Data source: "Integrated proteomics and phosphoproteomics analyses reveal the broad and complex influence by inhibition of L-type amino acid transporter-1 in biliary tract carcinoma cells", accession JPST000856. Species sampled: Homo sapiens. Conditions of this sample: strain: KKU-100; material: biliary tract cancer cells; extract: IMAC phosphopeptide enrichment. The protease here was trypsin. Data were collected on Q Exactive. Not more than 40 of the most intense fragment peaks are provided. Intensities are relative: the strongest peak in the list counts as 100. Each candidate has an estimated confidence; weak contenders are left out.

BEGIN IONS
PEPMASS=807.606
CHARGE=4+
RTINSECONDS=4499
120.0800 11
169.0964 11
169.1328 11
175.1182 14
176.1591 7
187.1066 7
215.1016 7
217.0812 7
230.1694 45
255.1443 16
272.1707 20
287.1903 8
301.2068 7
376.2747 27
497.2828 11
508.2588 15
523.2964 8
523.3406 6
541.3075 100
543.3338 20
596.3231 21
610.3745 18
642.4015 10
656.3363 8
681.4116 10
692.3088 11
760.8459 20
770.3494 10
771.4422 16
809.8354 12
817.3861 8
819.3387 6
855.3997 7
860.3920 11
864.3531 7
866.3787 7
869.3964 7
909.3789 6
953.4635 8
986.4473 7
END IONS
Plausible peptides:
#1 [+229.1629]-YDS[+79.9663]DGDK[+229.1629]S[+79.9663]DDLVVDVSNEDPATPR - fairly confident, 90%
Formula: C123[13C]8H207N31[15N]2O57P2; Explained intensity: 47%; Backbone bonds with an ion: 6 of 23; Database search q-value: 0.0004; Precursor neutral mass: 3226.395 Da
Peaks accounted for:
mz,ion
175.1182,y(1)
230.1694,whole tag
255.1443,y(2)-NH3
272.1707,y(2)
508.2588,b(2)
523.2964,y(5)-H2O
541.3075,y(5)
656.3363,y(6)
692.3088,b(4)-H3PO4
809.8354,b(10)-H3PO4++
864.3531,b(6)-H3PO4
866.3787,b(11)-H3PO4++
986.4473,y(9)